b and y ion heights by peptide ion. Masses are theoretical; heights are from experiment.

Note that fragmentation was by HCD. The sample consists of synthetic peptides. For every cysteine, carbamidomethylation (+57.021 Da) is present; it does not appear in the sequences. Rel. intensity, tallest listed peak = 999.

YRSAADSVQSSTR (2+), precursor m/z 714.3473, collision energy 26
175.119/103 "y1"
320.172/129 "b2"
450.231/26 "y4"
664.305/999 "b6"
764.390/999 "y7"
850.405/35 "b8"
879.417/35 "y8"
978.464/34 "b9"
1021.491/36 "y10"
1065.496/27 "b10"
1108.523/207 "y11"
1253.576/36 "b12"

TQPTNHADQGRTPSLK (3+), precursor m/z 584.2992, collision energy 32
147.113/56 "y1"
230.114/201 "b2"
260.197/10 "y2"
443.759/42 "y8^2"
444.282/14 "y4"
536.791/15 "y10^2"
542.257/15 "b5"
605.320/50 "y11^2"
662.342/90 "y12^2"
679.316/21 "b6"
712.866/51 "y13^2"
746.350/16 "b14^2"
758.452/16 "y7"
761.392/999 "y14^2"
886.510/49 "y8"
1001.537/40 "y9"
1072.575/40 "y10"
1209.633/14 "y11"

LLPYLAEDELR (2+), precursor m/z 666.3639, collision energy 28
175.119/7 "y1"
227.175/52 "b2"
288.203/21 "y2"
324.228/4 "b3"
417.246/19 "y3"
423.222/3 "y7^2"
487.292/12 "b4"
504.753/7 "y8^2"
532.273/22 "y4"
553.280/999 "y9^2"
600.376/7 "b5"
609.822/24 "y10^2"
661.315/51 "y5"
671.413/4 "b6"
732.352/145 "y6"
845.436/184 "y7"
1008.500/72 "y8"
1105.552/210 "y9"
1218.636/1 "y10"

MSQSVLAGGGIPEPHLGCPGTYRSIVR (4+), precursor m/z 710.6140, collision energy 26
175.119/74 "y1"
219.080/36 "b2"
347.138/31 "b3"
434.170/33 "b4"
460.247/21 "y12^3"
533.239/31 "b5"
538.284/194 "y14^3"
581.298/20 "y15^3"
613.649/369 "y16^3"
633.325/74 "y11^2"
646.323/46 "b6"
651.344/23 "y17^3"
670.351/47 "y18^3"
689.358/124 "y19^3"
689.867/43 "y12^2"
708.365/332 "y20^3"
717.360/34 "b7"
732.044/250 "y21^3"
758.396/32 "y13^2"
769.739/260 "y22^3"
774.381/19 "b8"
789.384/24 "b23^3"
802.762/49 "y23^3"
806.922/244 "y14^2"
831.403/17 "b9"
831.773/20 "y24^3"
871.444/41 "y15^2"
874.459/74 "y25^3"
888.424/40 "b10"
903.469/45 "y26^3"
919.970/999 "y16^2"
976.512/18 "y17^2"
1005.023/23 "y18^2"
1033.534/32 "y19^2"
1062.044/72 "y20^2"
1097.563/75 "y21^2"
1098.561/54 "b12"
1154.105/21 "y22^2"

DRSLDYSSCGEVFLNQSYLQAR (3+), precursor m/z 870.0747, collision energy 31
175.119/577 "y1"
246.156/234 "y2"
374.215/293 "y3"
472.251/133 "b4"
487.299/245 "y4"
587.278/307 "b5"
635.754/290 "b11^2"
650.362/359 "y5"
734.383/131 "y12^2"
737.394/840 "y6"
750.342/270 "b6"
865.453/315 "y7"
924.406/200 "b8"
979.496/999 "y8"
1092.580/561 "y9"
1141.458/241 "b10"
1239.648/676 "y10"
1270.500/681 "b11"
1369.569/442 "b12"

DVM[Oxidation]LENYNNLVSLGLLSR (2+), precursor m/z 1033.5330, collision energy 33
175.119/115 "y1"
215.103/171 "b2"
262.151/225 "y2"
362.138/954 "b3"
375.235/233 "y3"
475.222/186 "b4"
488.319/88 "y4"
545.341/603 "y5"
604.265/117 "b5"
658.425/203 "y6"
718.308/37 "b6"
745.457/999 "y7"
844.525/437 "y8"
881.371/107 "b7"
957.609/179 "y9"
995.414/13 "b8"
1071.652/211 "y10"
1109.457/18 "b9"
1185.695/410 "y11"
1222.541/47 "b10"
1321.609/6 "b11"
1348.758/225 "y12"
1462.801/347 "y13"
1591.844/140 "y14"
1704.928/60 "y15"

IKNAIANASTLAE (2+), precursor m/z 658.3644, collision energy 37
148.060/999 "y1"
219.098/836 "y2"
242.186/118 "b2"
306.197/5 "b6^2"
332.182/43 "y3"
356.229/66 "b3"
363.219/49 "b7^2"
398.737/39 "b8^2"
427.266/166 "b4"
492.777/7 "b10^2"
520.261/12 "y5"
540.350/107 "b5"
611.388/81 "b6"
725.430/52 "b7"
796.468/69 "b8"
883.500/21 "b9"
984.547/88 "b10"
1097.631/11 "b11"